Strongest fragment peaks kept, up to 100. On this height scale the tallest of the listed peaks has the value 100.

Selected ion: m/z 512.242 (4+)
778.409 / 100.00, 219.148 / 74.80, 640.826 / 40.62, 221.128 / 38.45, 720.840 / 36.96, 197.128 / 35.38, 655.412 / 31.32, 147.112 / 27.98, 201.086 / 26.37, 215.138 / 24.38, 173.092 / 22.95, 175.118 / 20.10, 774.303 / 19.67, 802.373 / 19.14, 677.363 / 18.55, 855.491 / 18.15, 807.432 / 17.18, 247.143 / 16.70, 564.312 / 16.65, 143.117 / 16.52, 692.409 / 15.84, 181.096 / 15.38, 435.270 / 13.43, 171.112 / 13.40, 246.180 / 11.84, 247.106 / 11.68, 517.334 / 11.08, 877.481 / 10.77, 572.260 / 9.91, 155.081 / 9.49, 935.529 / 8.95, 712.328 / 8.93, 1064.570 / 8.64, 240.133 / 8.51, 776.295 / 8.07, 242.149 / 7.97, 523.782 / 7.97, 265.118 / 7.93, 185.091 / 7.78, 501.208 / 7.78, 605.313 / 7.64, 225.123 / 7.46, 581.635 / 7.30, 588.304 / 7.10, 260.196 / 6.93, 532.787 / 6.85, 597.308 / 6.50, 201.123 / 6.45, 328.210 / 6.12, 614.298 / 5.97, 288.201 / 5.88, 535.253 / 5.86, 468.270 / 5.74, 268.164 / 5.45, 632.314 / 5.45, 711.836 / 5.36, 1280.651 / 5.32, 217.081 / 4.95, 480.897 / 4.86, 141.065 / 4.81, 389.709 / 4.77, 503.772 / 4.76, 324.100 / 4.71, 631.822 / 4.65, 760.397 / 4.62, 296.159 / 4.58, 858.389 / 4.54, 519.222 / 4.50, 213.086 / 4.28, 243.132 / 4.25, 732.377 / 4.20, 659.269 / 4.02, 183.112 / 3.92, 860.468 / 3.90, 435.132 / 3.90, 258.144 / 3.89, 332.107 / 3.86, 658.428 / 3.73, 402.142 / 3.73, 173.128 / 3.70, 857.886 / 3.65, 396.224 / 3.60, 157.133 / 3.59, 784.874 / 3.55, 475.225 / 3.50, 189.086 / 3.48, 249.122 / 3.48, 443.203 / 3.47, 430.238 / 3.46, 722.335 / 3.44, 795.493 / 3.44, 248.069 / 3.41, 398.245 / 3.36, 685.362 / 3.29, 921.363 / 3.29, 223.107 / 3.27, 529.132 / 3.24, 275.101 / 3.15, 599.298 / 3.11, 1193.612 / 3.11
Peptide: ELAEYC[Carbamidomethyl]SEEKDKEFLR
Conf.: almost certain
Alternative assignments: n/a
PTMs: carbamidomethylation on C6; Theoretical neutral mass: 2044.9412 Da; Matched intensity: 30%; Measured neutral mass: 2044.939 Da
Fragment annotation: {"175.12": "y1", "288.20": "y2", "435.27": "y3", "564.31": "y4", "692.41": "y5", "807.43": "y6", "935.53": "y7", "468.27": "y7^2", "1064.57": "y8", "532.79": "y8^2", "1193.61": "y9", "597.31": "y9^2", "1280.65": "y10", "640.83": "y10^2", "720.84": "y11^2", "480.90": "y11^3", "802.37": "y12^2", "535.25": "y12^3", "243.13": "b2", "523.78": "y8-H2O^2", "588.30": "y9-H2O^2", "631.82": "y10-H2O^2", "632.31": "y10-NH3^2", "711.84": "y11-H2O^2", "712.33": "y11-NH3^2", "857.89": "y13-H2O^2", "225.12": "b2-H2O", "296.16": "b3-H2O", "215.14": "a2", "858.39": "y13-H2O^2 iso1"}

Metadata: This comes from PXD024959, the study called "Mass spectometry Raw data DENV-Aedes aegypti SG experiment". Species in the dataset: Aedes aegypti and Dengue virus. Protease used: trypsin.